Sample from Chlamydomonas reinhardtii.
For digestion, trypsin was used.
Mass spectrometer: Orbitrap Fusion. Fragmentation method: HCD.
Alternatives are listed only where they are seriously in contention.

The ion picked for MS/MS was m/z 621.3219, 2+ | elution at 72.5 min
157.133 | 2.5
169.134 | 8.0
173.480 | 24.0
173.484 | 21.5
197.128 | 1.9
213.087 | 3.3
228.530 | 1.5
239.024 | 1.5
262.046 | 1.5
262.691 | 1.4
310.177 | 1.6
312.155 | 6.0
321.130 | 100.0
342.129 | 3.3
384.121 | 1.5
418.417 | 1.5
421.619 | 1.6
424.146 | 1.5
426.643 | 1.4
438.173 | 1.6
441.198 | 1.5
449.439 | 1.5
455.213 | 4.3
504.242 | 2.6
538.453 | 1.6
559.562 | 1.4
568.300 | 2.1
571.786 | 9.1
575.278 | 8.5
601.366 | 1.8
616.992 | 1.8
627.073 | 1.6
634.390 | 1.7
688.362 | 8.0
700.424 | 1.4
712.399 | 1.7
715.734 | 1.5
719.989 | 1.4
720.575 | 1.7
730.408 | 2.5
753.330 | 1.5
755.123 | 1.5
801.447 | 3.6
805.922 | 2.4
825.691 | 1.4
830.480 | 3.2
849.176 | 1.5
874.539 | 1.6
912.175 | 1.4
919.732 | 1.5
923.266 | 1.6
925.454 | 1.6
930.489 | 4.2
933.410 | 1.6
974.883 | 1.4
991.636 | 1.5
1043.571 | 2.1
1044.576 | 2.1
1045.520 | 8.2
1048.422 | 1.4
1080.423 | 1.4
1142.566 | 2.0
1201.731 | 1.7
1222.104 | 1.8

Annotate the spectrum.
504.242  y4+
575.278  y5+
688.362  y6+
801.447  y7+
930.489  y8+
1045.520  y9+
1142.566  y10+
571.786  y10++
197.128  b2+
312.155  b3+
441.198  b4+
169.134  a2+
342.129  internal PDE
455.213  internal PDEL
568.300  internal PDELL

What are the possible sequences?
1. VPDELLAEAER | 0.99